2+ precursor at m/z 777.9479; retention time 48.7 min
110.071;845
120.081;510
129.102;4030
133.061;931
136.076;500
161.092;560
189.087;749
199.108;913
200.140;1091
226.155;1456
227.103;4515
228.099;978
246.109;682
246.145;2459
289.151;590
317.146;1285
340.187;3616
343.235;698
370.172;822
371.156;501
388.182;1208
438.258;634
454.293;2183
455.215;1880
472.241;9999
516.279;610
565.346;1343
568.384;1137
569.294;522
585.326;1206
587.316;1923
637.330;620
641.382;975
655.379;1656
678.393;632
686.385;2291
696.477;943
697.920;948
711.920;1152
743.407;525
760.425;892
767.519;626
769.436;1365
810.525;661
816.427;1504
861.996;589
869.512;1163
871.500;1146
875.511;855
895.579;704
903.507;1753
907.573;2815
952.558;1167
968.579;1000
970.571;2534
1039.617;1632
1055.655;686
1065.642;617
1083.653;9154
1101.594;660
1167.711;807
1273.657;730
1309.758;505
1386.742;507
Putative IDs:
- STGAAKAVGKVIPELN 50%
- STGAAKAVGKVLPELN 50%
The I/L forms fit the peaks equally well.
Interpreted peaks under the best match: 133.06 = y1; 161.09 = a2; 189.09 = b2; 199.11 = PE-28 internal; 200.14 = AK internal; 227.10 = PE internal; 228.10 = b3-18; 246.11 = b3; 246.15 = y2; 289.15 = a4; 317.15 = b4; 340.19 = IPE internal; 370.17 = b5-18; 388.18 = b5; 455.22 = y4-17; 472.24 = y4; 516.28 = b6; 585.33 = y5; 587.32 = b7; 655.38 = b14^2; 686.39 = b8; 711.92 = b15^2; 743.41 = b9; 769.44 = precursor-17^2; 869.51 = y8; 871.50 = b10; 952.56 = b11-18; 968.58 = y9; 970.57 = b11; 1039.62 = y10; 1055.66 = a12; 1065.64 = b12-18; 1083.65 = b12; 1167.71 = y11; 1309.76 = b14

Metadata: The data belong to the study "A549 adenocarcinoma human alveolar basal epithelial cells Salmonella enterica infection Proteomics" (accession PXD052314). The study's record names Escherichia coli and Homo sapiens. Digestion protocol: none (no protease). MS/MS on Orbitrap Exploris 480, fragmentation by HCD.